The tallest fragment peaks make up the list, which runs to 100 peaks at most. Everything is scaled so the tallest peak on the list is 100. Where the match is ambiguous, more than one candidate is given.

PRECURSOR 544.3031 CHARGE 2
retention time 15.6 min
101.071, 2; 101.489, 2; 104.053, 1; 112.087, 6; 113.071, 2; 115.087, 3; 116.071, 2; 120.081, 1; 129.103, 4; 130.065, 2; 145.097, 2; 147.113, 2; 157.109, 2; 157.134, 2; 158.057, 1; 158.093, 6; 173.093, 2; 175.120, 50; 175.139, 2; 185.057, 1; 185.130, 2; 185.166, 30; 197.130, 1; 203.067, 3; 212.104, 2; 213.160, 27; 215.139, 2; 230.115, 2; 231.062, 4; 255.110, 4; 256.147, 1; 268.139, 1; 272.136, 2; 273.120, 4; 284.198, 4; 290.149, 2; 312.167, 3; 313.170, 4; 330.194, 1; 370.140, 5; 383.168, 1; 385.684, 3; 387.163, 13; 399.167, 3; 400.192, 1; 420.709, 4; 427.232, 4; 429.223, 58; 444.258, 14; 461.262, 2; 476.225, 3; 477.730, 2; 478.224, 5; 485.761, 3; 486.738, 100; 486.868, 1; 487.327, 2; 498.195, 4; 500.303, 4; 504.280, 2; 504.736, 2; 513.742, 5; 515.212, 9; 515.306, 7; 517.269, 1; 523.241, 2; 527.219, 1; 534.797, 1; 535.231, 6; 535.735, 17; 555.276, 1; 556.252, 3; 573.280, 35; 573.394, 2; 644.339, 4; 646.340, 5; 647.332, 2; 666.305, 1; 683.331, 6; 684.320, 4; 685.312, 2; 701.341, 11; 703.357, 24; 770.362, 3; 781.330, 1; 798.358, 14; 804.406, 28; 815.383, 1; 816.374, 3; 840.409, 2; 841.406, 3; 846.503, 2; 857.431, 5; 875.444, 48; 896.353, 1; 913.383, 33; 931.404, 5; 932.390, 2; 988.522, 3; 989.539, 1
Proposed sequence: VLATGMAPATR, confident, 99%
Modified residues: none
Formula: C46H82N14O14S
Monoisotopic mass: 1086.5856 Da
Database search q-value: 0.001
Measured neutral mass: 1086.592 Da
Termini: one end was not made by the enzyme
Marked peaks:
429.223,y_9-H2O++
175.120,y_1
875.444,y_9
185.166,a_2
804.406,y_8
213.160,b_2
703.357,y_7
444.258,y_4
112.087,R-NH3 immonium
158.093,y_1-NH3
646.340,y_6
857.431,y_9-H2O
644.339,b_7
284.198,b_3
427.232,y_4-NH3
485.761,y_10-H2O++
988.522,y_10
173.093,int AT
157.109,y_1-H2O
185.130,int LA
212.104,int ATG-H2O
145.097,int AT-CO
157.134,int LA-CO
230.115,int ATG
104.053,M immonium

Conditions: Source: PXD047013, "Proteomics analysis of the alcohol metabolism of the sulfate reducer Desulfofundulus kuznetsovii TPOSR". Sample from Desulfofundulus sp. TPOSR. The sample: strain: TPOSR (DSM 110707); genome: GCF_011393055.1; material: cells; treatment: lactate (20 mM) as electron donor; time: mid-exponential phase. Peptides were produced with trypsin as the protease. Fragmentation was carried out by HCD, with Orbitrap Exploris 480 as the instrument.